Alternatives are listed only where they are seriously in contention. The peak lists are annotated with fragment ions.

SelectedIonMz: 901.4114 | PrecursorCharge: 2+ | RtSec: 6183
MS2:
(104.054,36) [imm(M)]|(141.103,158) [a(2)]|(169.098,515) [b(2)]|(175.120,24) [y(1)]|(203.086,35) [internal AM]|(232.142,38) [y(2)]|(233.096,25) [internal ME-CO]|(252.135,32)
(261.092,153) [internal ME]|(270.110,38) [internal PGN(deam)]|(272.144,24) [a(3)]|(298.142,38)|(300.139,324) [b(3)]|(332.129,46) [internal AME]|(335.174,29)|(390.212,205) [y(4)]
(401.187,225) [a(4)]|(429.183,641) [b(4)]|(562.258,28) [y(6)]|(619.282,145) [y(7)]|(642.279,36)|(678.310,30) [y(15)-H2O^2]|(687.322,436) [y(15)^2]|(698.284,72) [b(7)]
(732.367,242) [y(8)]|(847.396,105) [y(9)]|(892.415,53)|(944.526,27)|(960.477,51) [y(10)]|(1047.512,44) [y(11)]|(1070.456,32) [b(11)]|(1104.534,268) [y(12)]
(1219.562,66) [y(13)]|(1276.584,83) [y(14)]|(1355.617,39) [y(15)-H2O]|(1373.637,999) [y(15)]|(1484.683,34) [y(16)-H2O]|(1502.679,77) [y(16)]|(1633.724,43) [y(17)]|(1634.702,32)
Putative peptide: PAMEPGN(deam)GSLDLGGDSAGR
Estimated confidence: 99%
Bonds covered: 15 of 18 | Protein: Heterogeneous nuclear ribonucleoprotein U (HNRNPU, Q00839) | Species: Homo sapiens | Measured neutral mass: 1800.808 Da | Residues the ladder does not order: P1-A2, G14-D15, S16-A17

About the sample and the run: The sample was obtained from Homo sapiens. Recorded for this sample: method: Q Exactive, LC-MS/MS. For digestion, trypsin was used. Which fragmentation method? HCD.